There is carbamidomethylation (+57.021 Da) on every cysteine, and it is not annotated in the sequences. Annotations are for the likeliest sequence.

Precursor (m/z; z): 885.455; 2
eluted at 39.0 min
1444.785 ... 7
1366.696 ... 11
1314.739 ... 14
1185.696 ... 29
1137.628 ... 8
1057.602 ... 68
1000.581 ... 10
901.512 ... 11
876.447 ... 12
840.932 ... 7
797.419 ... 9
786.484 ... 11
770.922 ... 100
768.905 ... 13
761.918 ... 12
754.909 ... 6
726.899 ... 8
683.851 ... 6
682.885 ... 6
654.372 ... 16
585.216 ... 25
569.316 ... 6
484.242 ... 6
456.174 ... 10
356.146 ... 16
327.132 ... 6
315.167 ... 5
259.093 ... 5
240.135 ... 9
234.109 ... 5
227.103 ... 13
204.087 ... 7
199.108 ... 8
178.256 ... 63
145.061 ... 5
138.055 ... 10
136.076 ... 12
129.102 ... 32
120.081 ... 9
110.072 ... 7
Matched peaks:
234.11: y3
786.48: y8
901.51: y9
1000.58: y10
1057.60: y11
1185.70: y12
1314.74: y13
770.92: y15^2
327.13: b4
456.17: b5
585.22: b6
1366.70: b13
683.85: b13^2
768.91: b15^2
797.42: b16^2
840.93: b17^2
761.92: y15-H2O^2
876.45: precursor-H2O^2
145.06: GS internal
199.11: PE-CO internal
227.10: PE internal
259.09: EE internal
315.17: EKG internal
356.15: PEE internal
484.24: PEEK internal
Likeliest peptide: GGDPEEKGVDRLLGLGSA (firm)
PTMs: none; Protein's organism: Homo sapiens; Termini: one end was not made by the enzyme

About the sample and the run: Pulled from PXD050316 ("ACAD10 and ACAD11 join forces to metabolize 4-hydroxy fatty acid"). Sample organism: Homo sapiens. Conditions of this sample: material: cell lysate affinity pull-down; extract: anti-HA pull-down. enzyme=Glu-C. MS/MS on Orbitrap Fusion Lumos, fragmentation by HCD.